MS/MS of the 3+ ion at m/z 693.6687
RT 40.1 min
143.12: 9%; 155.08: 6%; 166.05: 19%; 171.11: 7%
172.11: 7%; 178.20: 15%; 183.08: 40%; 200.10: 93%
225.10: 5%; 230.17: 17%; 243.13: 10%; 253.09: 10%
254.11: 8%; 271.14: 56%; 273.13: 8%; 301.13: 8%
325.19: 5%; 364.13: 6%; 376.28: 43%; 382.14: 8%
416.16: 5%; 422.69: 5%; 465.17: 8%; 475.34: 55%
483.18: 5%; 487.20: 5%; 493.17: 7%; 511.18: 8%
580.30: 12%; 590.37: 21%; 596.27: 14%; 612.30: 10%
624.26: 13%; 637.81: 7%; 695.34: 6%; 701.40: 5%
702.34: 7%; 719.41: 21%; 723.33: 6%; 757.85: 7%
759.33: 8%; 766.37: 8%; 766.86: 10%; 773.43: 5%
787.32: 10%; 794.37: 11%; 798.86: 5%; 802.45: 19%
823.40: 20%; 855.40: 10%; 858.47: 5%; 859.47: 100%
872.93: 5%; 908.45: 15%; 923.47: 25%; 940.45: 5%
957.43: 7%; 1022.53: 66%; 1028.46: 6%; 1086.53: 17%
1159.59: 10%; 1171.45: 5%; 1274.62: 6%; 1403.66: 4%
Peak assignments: 376.28 y1 +K[+229.1629], 475.34 y2 +V, 590.37 y3 +D, 719.41 y4 +E, 923.47 y6 +GM[+15.9949], 1086.53 y7 +Y, 612.30 y8²⁺ +H, 798.86 y11²⁺ +EED, 855.40 y12²⁺ +L, 940.45 y14²⁺ +AV, 200.10 b2 +AQ, 271.14 b3 +A, 701.40 y4-H2O, 802.45 y5-CH4SO, 859.47 y6-CH4SO, 1022.53 y7-CH4SO, 1159.59 y8-CH4SO, 580.30 y8-CH4SO²⁺, 1274.62 y9-CH4SO, 1403.66 y10-CH4SO, 766.86 y11-CH4SO²⁺, 823.40 y12-CH4SO²⁺, 908.45 y14-CH4SO²⁺, 183.08 b2-NH3, 254.11 b3-NH3, 172.11 a2, 143.12 internal AV-CO, 171.11 internal AV, 225.10 internal DH-CO, 243.13 internal LE, 253.09 internal DH, 273.13 internal HY-CO, 301.13 internal HY, 364.13 internal EDH-H2O, 382.14 internal EDH, 416.16 internal DHY, 487.20 internal LEED, 511.18 internal EEDH, 230.17 cleaved tag
Plausible peptides:
* AQAVLEEDHYGM[+15.9949]EDVK[+229.1629] (confidence 99%)
Modifications: oxidation on M12 and a TMT 6/10/11-plex tag on K16
Calculated mass: 2077.9829 Da
Precursor error: +0.6 ppm
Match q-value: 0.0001
Protein: Lon protease homolog, mitochondrial (Lonp1, Q8CGK3)
Protein's organism: Mus musculus
Precursor neutral mass: 2077.984 Da
Order not fixed by the main ion series: A1-Q2, E6-D8, G11-M12

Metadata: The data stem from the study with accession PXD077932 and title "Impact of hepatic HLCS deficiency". Organism: Mus musculus. The proteins had been digested by trypsin. Fragmentation by HCD; spectra measured on Orbitrap Fusion Lumos.